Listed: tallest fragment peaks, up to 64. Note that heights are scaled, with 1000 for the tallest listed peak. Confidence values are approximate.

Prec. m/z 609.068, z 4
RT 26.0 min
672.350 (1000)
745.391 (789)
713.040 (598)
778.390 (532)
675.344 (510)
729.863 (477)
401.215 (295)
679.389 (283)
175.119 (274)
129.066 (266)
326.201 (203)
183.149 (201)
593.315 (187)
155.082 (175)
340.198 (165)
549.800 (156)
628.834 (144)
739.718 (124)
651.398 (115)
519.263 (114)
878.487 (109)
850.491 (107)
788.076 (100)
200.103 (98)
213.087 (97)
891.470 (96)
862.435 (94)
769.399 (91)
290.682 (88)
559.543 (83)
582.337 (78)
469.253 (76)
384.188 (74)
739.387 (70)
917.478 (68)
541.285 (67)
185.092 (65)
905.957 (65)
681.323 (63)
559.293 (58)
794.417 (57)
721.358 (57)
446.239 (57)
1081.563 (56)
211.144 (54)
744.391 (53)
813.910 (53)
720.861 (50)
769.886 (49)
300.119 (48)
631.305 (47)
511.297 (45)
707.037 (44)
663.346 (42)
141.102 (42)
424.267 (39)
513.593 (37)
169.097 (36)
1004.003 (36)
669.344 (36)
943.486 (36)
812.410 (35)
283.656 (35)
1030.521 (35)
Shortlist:
- AGAPLGRSPAPDSASPTRLTEPER [99%]
Modifications: none | Calculated mass: 2432.2408 Da | Matched intensity: 77% | Backbone bonds with an ion: 18 of 23 | Measured neutral mass: 2432.243 Da
Peak assignments: 175.119 [y(1)], 401.215 [y(3)], 631.305 [y(5)], 744.391 [y(6)], 549.800 [y(9)^2], 593.315 [y(10)^2], 628.834 [y(11)^2], 672.350 [y(12)^2], 729.863 [y(13)^2], 778.390 [y(14)^2], 519.263 [y(14)^3], 813.910 [y(15)^2], 862.435 [y(16)^2], 905.957 [y(17)^2], 675.344 [y(19)^3], 713.040 [y(20)^3], 745.391 [y(21)^3], 559.293 [y(21)^4], 788.076 [y(23)^3], 129.066 [b(2)], 200.103 [b(3)], 878.487 [b(10)], 384.188 [y(3)-NH3], 1081.563 [y(9)-NH3], 541.285 [y(9)-NH3^2], 663.346 [y(12)-H2O^2], 720.861 [y(13)-H2O^2], 721.358 [y(13)-NH3^2], 1004.003 [y(19)-NH3^2], 850.491 [a(10)], 141.102 [internal AP-CO], 169.097 [internal AP], 183.149 [internal PL-CO], 185.092 [internal SP], 211.144 [internal PL], 213.087 [internal PD], 300.119 [internal PDS], 424.267 [internal PLGR], 511.297 [internal PLGRS], 559.543 [y(21)^4 iso1]

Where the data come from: Fragmentation | HCD. Material: synthetic peptides.